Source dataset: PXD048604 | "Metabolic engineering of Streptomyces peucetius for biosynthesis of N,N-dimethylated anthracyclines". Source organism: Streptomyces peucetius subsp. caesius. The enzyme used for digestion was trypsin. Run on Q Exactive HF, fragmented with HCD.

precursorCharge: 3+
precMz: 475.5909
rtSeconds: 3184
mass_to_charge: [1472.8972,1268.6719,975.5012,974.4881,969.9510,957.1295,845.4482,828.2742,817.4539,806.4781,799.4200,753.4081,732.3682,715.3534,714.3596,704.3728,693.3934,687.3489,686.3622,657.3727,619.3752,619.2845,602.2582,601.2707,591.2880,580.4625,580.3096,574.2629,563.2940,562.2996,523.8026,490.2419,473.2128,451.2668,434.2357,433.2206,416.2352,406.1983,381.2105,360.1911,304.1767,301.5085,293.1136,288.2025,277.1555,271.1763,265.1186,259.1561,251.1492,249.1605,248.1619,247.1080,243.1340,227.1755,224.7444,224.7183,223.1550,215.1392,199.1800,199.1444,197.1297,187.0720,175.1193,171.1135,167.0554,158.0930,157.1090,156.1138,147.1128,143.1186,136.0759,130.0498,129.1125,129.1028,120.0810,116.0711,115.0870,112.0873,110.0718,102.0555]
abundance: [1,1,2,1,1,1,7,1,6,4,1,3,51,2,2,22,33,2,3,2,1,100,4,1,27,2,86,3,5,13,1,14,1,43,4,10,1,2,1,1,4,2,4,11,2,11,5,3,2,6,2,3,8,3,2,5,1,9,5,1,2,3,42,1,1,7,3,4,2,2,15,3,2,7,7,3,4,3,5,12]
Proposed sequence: RFEGELLEYLR (confidence 99%)
Elemental formula: C65H101N17O19
Calculated mass: 1423.7460 Da
Precursor mass error: +3.4 ppm
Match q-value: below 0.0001
Observed mass: 1423.751 Da
Stretches of unproven order: R1-F2
Peak identities:
imm E: 102.06
imm R-NH3: 112.09
imm F: 120.08
a1: 129.11
imm Y: 136.08
y1-H2O: 157.11
y1-NH3: 158.09
y1: 175.12
EG internal: 187.07
LL-CO internal: 199.18
EL-CO internal: 215.14
LL internal: 227.18
EL internal: 243.13
YL-CO internal: 249.16
EY-CO internal: 265.12
y2-NH3: 271.18
YL internal: 277.16
y2: 288.20
EY internal: 293.11
b2: 304.18
LEY internal: 406.20
b3: 433.22
y3-NH3: 434.24
y3: 451.27
b4-NH3: 473.21
b4: 490.24
y4-H2O: 562.30
y4: 580.31
a5: 591.29
b5-H2O: 601.27
b5-NH3: 602.26
b5: 619.28
y5: 693.39
a6: 704.37
b6-H2O: 714.36
b6: 732.37
y6: 806.48
a7: 817.45
b7: 845.45
b8: 974.49